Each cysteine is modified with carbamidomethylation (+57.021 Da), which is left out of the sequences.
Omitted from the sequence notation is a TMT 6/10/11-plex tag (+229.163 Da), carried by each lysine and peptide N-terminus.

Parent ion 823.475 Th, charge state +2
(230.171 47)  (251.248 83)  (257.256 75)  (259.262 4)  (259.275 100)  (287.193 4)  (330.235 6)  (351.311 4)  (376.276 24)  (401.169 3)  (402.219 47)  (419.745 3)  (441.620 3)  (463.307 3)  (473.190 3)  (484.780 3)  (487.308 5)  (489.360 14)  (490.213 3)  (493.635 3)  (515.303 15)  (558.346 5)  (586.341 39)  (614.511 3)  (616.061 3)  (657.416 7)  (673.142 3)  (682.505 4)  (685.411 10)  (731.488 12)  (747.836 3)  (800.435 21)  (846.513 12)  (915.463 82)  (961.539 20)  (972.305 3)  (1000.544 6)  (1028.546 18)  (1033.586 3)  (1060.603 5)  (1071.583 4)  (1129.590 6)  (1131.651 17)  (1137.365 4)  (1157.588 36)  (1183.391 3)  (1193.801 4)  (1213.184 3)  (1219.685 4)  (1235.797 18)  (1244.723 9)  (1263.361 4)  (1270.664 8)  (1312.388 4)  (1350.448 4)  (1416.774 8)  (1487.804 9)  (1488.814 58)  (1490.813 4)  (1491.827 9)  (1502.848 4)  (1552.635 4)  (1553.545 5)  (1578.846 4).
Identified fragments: 230.17 = whole tag, 287.19 = b1, 376.28 = y1, 401.17 = internal AVDD, 402.22 = b2, 473.19 = internal DDIE, 487.31 = a3, 489.36 = y2, 515.30 = b3, 558.35 = a4, 586.34 = b4, 657.42 = a5, 685.41 = b5, 731.49 = y4, 800.44 = b6, 846.51 = y5, 915.46 = b7, 961.54 = y6, 1028.55 = b8, 1060.60 = y7, 1129.59 = a9, 1131.65 = y8, 1157.59 = b9, 1244.72 = y9, 1270.66 = b10
First choice: GDIAVDDIELK [0.99]
Modified residues: only the fixed ones
Explained intensity: 50%
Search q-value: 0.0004
Precursor neutral mass: 1644.935 Da

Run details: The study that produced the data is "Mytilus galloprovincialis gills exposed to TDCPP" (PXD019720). This sample is of Mytilus galloprovincialis origin. The sample: run type: fraction series; material: gills; mixed conditions: control, solvent control (acetone) and TDCPP 10 µg/L at 7 and 28 days; extract: high pH reversed-phase peptide fraction; fraction: fraction 3. The digest was prepared with trypsin. Instrument for these spectra: LTQ Orbitrap Elite.